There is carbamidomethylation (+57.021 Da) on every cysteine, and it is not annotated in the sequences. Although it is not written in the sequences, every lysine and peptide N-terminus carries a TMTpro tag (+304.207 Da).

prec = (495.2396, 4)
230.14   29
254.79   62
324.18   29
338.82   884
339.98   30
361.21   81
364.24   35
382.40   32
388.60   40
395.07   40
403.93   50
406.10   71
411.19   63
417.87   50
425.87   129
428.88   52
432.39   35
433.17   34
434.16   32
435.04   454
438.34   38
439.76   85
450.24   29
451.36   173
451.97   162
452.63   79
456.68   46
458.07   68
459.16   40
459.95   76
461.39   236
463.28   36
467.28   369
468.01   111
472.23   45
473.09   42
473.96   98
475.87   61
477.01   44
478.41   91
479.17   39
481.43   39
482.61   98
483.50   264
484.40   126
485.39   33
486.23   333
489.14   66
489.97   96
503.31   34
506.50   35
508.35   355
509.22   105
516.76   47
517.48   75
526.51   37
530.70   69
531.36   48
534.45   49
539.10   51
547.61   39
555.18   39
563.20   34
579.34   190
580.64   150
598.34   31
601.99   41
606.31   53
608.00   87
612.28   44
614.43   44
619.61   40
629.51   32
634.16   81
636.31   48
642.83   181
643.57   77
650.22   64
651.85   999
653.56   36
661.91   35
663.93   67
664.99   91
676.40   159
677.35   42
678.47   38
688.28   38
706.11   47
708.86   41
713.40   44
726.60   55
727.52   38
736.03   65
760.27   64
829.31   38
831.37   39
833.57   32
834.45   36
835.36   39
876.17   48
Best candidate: HDREEEDSPAFWR (secure, 98%)
PTMs: only the fixed ones
Elemental formula: C80[13C]7H125N23[15N]2O28
Theoretical neutral mass: 1976.9301 Da
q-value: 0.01
Protein match: Bis(5'-adenosyl)-triphosphatase (Fhit, O89106)
Position in protein: 120-132
Precursor neutral mass: 1976.929 Da
Assignments:
m/z 338.82: y5++
m/z 361.21: y2
m/z 435.04: b8+++
m/z 439.76: y7++
m/z 467.28: b9+++
m/z 486.23: b5++
m/z 508.35: y3
m/z 509.22: y3 iso1
m/z 579.34: y4
m/z 642.83: b8-H2O++
m/z 651.85: b8++
m/z 676.40: y5
m/z 677.35: y5 iso1
m/z 713.40: b3

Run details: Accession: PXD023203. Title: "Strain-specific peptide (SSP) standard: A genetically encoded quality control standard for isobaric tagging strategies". The sample was obtained from Mus musculus. Sample details: material: liver; mixed channels: liver from 8 mouse strains (129S1/SvImJ, A/J, C57BL/6J, CAST/EiJ, NOD/ShiLtJ, NZO/HlLtJ, PWK/PhJ, WSB/EiJ). Protein cleavage by trypsin. Instrument: Orbitrap Eclipse, CID. MS2 resolution: low (0.5 m/z tolerance).